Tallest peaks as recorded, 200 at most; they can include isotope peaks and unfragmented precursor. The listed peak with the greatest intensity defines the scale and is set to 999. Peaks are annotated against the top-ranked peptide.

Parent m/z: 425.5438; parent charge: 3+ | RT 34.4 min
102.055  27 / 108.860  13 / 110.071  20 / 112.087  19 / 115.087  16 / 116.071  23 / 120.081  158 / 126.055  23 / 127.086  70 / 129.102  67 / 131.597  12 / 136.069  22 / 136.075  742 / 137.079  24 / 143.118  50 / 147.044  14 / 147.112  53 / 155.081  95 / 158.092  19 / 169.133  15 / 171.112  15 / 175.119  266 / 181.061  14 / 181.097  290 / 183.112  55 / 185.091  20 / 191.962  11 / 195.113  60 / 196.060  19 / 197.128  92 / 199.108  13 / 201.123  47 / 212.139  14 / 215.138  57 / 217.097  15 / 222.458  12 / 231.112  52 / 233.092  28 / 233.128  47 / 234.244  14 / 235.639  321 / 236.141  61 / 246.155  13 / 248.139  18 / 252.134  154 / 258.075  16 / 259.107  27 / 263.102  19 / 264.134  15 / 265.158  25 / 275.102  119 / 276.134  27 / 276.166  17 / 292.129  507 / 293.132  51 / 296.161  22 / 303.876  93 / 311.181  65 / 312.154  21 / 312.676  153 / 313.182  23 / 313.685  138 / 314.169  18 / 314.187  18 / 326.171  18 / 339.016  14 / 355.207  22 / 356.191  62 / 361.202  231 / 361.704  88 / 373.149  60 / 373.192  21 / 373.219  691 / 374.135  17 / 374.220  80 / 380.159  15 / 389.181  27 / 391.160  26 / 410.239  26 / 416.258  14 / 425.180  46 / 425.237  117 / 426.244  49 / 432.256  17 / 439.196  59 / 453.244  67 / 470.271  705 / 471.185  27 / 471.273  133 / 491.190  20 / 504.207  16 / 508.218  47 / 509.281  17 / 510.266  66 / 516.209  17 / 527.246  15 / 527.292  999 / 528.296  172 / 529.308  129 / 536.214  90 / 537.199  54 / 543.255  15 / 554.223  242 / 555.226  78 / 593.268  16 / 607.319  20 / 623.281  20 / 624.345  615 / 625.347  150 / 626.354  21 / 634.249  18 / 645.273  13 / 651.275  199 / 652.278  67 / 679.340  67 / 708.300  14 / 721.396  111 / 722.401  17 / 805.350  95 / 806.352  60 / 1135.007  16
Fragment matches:
y(1) +R 175.119
y(2) +T 276.166
y(3) +P 373.219
y(4) +P 470.271
y(4)++ 235.639
y(5) +G 527.292
y(6) +P 624.345
y(6)++ 312.676
y(7) +P 721.396
y(7)++ 361.202
b(2) +YQ 292.129
b(3) +F 439.196
b(4) +D 554.223
b(5) +P 651.275
b(7) +PG 805.350
y(1)-NH3 158.092
y(3)-H2O 355.207
y(3)-NH3 356.191
y(4)-NH3 453.244
y(5)-H2O 509.281
y(5)-NH3 510.266
y(6)-NH3 607.319
b(2)-NH3 275.102
b(4)-H2O 536.214
b(4)-NH3 537.199
b(5)-NH3 634.249
a(2) 264.134
a(5) 623.281
int PG-CO 127.086
int PG 155.081
int PT-CO 171.112
int PT-H2O 181.097
int PP 195.113
int PT 199.108
int QF-CO 248.139
int PPG 252.134
int FD 263.102
int QF 276.134
int PPT 296.161
int QFD 391.160
imm(R-NH3) 112.087
imm(F) 120.081
imm(Y) 136.075
imm(Y) isotope 137.079
y(4)++ isotope 236.141
b(2) isotope 293.132
y(7)++ isotope 361.704
y(3) isotope 374.220
y(4) isotope 471.273
y(5) isotope 528.296
b(4) isotope 555.226
y(6) isotope 625.347
y(6) 2nd isotope 626.354
b(5) isotope 652.278
y(7) isotope 722.401
b(7) isotope 806.352
Proposed sequence: YQFDPPGPPTR, 99%
Modified residues: none; Calculated mass: 1273.6091 Da; Explained intensity: 80%; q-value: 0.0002; Source protein: Titin (TTN, Q8WZ42); Taxon: Homo sapiens; Observed mass: 1273.610 Da

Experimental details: The analysed material came from Homo sapiens. Proteolysis: trypsin. Data were collected with HCD fragmentation on Q Exactive.